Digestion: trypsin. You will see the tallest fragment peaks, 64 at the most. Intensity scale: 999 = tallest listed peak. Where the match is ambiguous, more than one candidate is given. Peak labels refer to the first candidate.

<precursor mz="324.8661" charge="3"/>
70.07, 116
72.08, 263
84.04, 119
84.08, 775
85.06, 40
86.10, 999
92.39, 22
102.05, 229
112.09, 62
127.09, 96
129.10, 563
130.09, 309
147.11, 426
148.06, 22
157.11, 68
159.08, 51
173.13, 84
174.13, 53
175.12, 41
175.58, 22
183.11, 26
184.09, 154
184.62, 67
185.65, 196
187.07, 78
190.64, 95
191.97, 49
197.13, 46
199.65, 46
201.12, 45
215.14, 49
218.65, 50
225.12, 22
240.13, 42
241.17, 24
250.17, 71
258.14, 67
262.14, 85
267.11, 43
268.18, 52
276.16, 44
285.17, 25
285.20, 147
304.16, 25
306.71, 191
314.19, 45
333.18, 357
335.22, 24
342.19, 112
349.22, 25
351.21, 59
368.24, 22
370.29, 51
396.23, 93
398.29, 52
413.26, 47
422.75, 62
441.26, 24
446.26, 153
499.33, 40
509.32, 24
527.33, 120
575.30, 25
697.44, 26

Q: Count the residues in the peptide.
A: The peptide has 8 residues.

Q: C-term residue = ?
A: Lysine, written K.

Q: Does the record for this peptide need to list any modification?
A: No modification to report.

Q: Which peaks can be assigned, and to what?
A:
147.11  y1
276.16  y2
333.18  y3
446.26  y4
575.30  y5
285.20  b2
398.29  b3
199.65  b3^2+
527.33  b4
697.44  b6
349.22  b6^2+
129.10  y1-H2O
130.09  y1-NH3
258.14  y2-H2O
268.18  b2-NH3
190.64  b3-H2O^2+
509.32  b4-H2O
370.29  a3
499.33  a4
159.08  internal GE-CO
187.07  internal GE
84.04  imm E-H2O
84.08  imm K-NH3
86.10  imm L/I
102.05  imm E
112.09  imm R-NH3

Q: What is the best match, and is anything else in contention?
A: RKLELGEK (almost certain)

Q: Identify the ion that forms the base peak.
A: That peak, m/z 86.10, is imm L/I: the immonium ion of leucine or isoleucine.